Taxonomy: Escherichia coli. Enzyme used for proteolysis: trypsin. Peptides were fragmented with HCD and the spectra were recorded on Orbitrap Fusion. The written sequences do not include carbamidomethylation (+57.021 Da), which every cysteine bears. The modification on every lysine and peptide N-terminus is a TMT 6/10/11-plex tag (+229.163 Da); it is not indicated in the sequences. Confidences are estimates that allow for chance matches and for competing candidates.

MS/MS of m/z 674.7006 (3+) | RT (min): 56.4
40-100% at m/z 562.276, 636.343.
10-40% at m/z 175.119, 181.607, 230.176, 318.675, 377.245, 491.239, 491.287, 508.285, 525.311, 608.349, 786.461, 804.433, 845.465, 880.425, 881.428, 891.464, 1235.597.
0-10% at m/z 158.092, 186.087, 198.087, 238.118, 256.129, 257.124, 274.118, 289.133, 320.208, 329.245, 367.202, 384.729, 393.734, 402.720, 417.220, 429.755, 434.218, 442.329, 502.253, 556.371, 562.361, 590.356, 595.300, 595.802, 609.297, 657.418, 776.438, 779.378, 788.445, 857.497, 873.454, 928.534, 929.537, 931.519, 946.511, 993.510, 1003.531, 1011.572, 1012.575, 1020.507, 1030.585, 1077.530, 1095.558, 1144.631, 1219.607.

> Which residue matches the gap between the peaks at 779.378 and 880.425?
Observed difference: 101.047. Matching residue: threonine (T). Residue mass: 101.048.

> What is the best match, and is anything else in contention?
VLNTEAATLTSQFNQR
ID confidence: 0.99

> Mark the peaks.
- 158.092: y1-NH3
- 175.119: y1
- 329.245: b1
- 417.220: y3
- 442.329: b2
- 556.371: b3
- 657.418: b4
- 779.378: y6
- 786.461: b5
- 857.497: b6
- 880.425: y7
- 928.534: b7
- 929.537: b7 isotope
- 993.510: y8
- 1011.572: b8-H2O
- 1077.530: y9-NH3
- 1219.607: y11-NH3

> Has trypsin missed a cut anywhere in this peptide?
Zero.

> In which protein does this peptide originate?
Dipeptidyl carboxypeptidase (dcp, P24171), residues 160 to 175.

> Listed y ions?
y1, y3, y6, y7 and y8.

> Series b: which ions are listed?
b1, b2, b3, b4, b5, b6 and b7.